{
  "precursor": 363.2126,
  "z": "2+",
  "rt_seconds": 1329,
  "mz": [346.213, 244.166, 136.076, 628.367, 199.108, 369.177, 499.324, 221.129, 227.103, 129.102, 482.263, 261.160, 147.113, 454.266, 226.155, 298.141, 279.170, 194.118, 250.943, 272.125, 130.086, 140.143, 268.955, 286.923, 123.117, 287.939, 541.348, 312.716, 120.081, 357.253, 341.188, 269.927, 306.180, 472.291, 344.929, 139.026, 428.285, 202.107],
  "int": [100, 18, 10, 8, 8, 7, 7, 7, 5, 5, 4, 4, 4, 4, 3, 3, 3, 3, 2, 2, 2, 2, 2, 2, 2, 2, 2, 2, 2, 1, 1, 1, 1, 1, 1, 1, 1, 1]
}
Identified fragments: 147.113 = y1 +K, 244.166 = y2 +P, 357.253 = y3 +L, 428.285 = y4 +A, 499.324 = y5 +A, 628.367 = y6 +E, 227.103 = b2 +PE, 298.141 = b3 +A, 369.177 = b4 +A, 482.263 = b5 +L, 129.102 = y1-H2O, 130.086 = y1-NH3, 226.155 = y2-H2O, 199.108 = a2, 454.266 = a5, 272.125 = int EAA
Suggested sequence: PEAALPK
Match confidence: high, 99%
PTMs: none | Precursor error: -1.8 ppm | Bonds covered: 6 of 6 | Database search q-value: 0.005 | Observed mass: 724.411 Da

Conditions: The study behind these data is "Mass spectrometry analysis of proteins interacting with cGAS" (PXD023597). Derived from Homo sapiens. Proteolytic enzyme: trypsin. The mass spectrometer used was LTQ Orbitrap Elite, with HCD as the fragmentation method.